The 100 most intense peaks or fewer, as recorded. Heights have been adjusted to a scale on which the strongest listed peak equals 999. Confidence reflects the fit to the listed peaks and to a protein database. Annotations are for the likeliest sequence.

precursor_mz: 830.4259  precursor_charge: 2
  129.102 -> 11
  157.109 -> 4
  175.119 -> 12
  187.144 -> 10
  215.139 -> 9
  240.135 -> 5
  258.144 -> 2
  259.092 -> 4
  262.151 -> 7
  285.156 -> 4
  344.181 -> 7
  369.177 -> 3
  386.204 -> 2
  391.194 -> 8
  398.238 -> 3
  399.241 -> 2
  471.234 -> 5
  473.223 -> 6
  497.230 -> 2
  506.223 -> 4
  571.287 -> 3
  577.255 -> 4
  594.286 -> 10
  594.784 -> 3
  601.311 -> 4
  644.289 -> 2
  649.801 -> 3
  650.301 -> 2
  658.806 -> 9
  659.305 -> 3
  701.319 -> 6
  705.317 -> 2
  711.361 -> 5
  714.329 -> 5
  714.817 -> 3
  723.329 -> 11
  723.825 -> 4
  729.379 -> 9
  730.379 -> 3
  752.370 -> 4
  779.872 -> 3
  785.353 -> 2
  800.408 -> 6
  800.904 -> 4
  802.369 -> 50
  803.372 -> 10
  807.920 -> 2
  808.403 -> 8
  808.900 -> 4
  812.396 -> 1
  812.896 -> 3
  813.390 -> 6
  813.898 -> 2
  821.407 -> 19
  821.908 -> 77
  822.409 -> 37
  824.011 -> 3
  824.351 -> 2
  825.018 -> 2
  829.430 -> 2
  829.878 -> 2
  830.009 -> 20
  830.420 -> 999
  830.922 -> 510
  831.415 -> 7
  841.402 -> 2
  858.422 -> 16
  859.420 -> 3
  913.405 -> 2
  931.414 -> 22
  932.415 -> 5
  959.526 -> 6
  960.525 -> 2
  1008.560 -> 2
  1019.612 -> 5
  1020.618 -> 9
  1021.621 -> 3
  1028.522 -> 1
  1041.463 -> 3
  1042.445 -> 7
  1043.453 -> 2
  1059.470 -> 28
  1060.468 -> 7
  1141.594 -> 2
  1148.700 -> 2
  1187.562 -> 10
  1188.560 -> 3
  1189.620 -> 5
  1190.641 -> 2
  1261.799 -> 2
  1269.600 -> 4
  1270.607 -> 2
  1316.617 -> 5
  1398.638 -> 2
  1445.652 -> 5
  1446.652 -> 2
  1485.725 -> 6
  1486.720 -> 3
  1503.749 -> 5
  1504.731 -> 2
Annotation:
175.119,y1 +R
391.194,y3 +SE
959.526,y8
1189.620,y10 +TE
1503.749,y13 +NAE
752.370,y13 2+
471.234,b4
701.319,b6 +TE
1028.522,b9 +KQA
1141.594,b10 +L
1485.725,b13 +QSE
157.109,y1-H2O
812.396,b7-NH3
821.407,parent-H2O 2+
821.908,parent-NH3 2+
830.420,parent 2+
386.204,int EKQ
822.409,parent-NH3 2+ M+1
830.922,parent 2+ M+1
960.525,y8 M+1
1486.720,b13 M+1
ID: RNAETEKQALQSER (high, 99%)
Elemental formula: C66H114N24O26
Calculated monoisotopic mass: 1658.8336 Da
Error: +2.2 ppm
Matched intensity: 79%
Cleavages seen: 7 of 13
Protein: Serine--tRNA ligase (serS, B2UPP6)
Protein positions: 40-53
Organism: Akkermansia muciniphila
Residues whose order the peaks leave open: N2-E4, T5-E6, K7-A9, S12-E13
Apparently also in the isolation window: TLEEKQEPQADESR (2+, m/z 830.39): b2 215.139, y2 262.151, b3 344.181, b4 473.223, y4 506.223, y5 577.255, y6 705.317, b6 729.379, y7 802.369, b7 858.422, y8 931.414, y9 1059.470, y10 1187.562, b11 1269.600, b12 1398.638, y12 1445.652

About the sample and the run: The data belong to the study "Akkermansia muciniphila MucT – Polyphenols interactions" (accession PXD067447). Sample: Akkermansia muciniphila ATCC BAA-835. Experimental condition: strain: MucT (ATCC BAA-835); material: cells; medium: basal medium; treatment: vehicle control; time: 12 h. The proteins underwent trypsin digestion. Acquisition details: instrument Orbitrap Exploris 480, fragmentation HCD.